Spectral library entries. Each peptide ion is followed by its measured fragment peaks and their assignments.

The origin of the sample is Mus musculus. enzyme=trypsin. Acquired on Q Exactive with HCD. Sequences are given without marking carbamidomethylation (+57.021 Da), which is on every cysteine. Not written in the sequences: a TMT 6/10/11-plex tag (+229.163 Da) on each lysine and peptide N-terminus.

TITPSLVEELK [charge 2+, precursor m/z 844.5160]
100.104	2	?
101.071	2	?
110.071	11	?
115.087	6	?
120.081	8	?
136.076	7	?
143.081	13	?
167.082	2	int. PS-H2O
173.149	7	?
175.119	6	?
175.156	6	?
176.160	16	?
185.092	4	int. PS
186.153	4	?
188.160	14	?
199.107	2	int. TP
201.123	2	int. SL
214.118	10	?
230.158	2	?
230.170	100	cleaved tag
248.181	4	?
273.211	5	?
280.165	4	int. PSL-H2O
287.192	12	?
298.176	2	int. PSL
301.207	2	?
303.223	20	a1
313.207	8	?
331.217	55	b1
343.253	2	?
372.281	2	?
376.275	44	y1
400.275	5	?
416.307	15	a2
426.292	8	b2-H2O
433.297	2	?
444.301	39	b2
489.359	26	y2
501.323	12	?
501.359	4	?
517.355	7	a3
527.339	6	b3-H2O
545.349	33	b3
600.391	2	y3-H2O
618.401	13	y3
619.360	4	?
729.433	8	b5
747.444	14	y4
793.383	4	?
814.521	2	a6
823.002	2	?
842.517	7	b6
941.582	5	b7
942.590	5	b7+i
960.594	2	?
1143.681	18	y8
1144.684	20	y8+i
1199.664	2	b9
1200.678	4	?
1244.726	4	y9
1245.730	5	y9+i
1530.907	8	?
1531.898	10	?
1533.906	7	?
How sure: very high

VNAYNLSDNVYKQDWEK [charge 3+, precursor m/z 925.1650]
110.072	3	?
136.076	6	immonium Y
173.150	5	?
175.157	3	?
176.160	4	?
186.153	8	?
188.160	7	?
224.103	4	?
229.167	4	?
230.171	100	cleaved tag
301.208	3	?
301.244	16	a1
313.244	3	?
329.239	20	b1
371.139	4	?
374.138	6	?
376.276	43	y1
415.288	3	a2
438.268	4	?
443.282	21	b2
473.329	3	?
486.324	10	a3
489.360	8	?
500.182	4	?
504.743	3	?
505.319	10	y2
514.320	18	b3
537.263	3	?
567.310	9	?
569.264	8	?
590.408	9	?
601.352	3	int. KQD
625.806	3	?
638.347	25	?
646.376	4	y6(2+)
649.388	6	a4
677.383	10	b4
683.321	3	?
685.830	3	?
691.398	33	y3
700.456	3	?
701.439	4	?
707.370	4	?
718.467	6	?
727.907	6	y7(2+)
764.409	4	?
791.425	16	b5
806.426	6	y4
817.535	4	?
826.450	3	?
834.462	10	y9(2+)
847.453	3	?
904.511	7	b6
917.461	3	y5-NH3
919.491	4	precursor-NH3(3+)
934.485	6	y5
977.531	3	?
992.537	3	?
1042.049	8	b14(2+)
1049.559	3	?
1106.568	10	b8
1220.615	4	b9
1308.676	3	?
1454.806	3	y7
How sure: very high

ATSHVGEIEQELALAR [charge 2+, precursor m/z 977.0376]
110.072	15	immonium H
158.130	4	?
158.136	5	?
175.119	41	y1
175.156	4	?
176.160	5	?
185.128	4	int. LA
186.154	6	?
188.160	4	?
229.130	4	y2-NH3
230.171	100	cleaved tag
230.182	3	?
240.098	6	int. EQ-H2O
243.134	3	int. EI
246.157	5	y2
258.109	4	int. EQ
259.075	4	?
273.213	34	a1
301.208	37	b1
330.234	3	?
358.228	5	?
363.211	3	?
374.260	11	a2
376.276	4	?
402.256	36	b2
430.277	4	y4
456.243	19	?
461.293	12	a3
471.276	12	b3-H2O
489.288	44	b3
512.787	10	b8(2+)
526.335	4	y5-NH3
543.363	23	y5
577.308	15	b9(2+)
598.351	34	a4
608.336	19	b4-H2O
626.347	55	b4
641.335	14	b10(2+)
651.961	11	?
697.420	5	a5
705.856	6	b11(2+)
706.357	27	?
725.412	27	b5
762.900	6	?
798.419	10	?
800.461	18	y7
871.188	4	?
911.483	16	b7
929.508	10	y8
930.506	12	?
959.520	5	?
1025.557	5	y9-NH3
1042.585	11	y9
1097.595	4	?
1153.613	4	b9
1228.655	30	y11
1230.649	17	?
1327.724	9	y12
1328.721	11	y12+i
1465.780	4	?
1653.854	4	?
1780.902	4	?
1797.926	10	?
1890.296	4	?
How sure: very high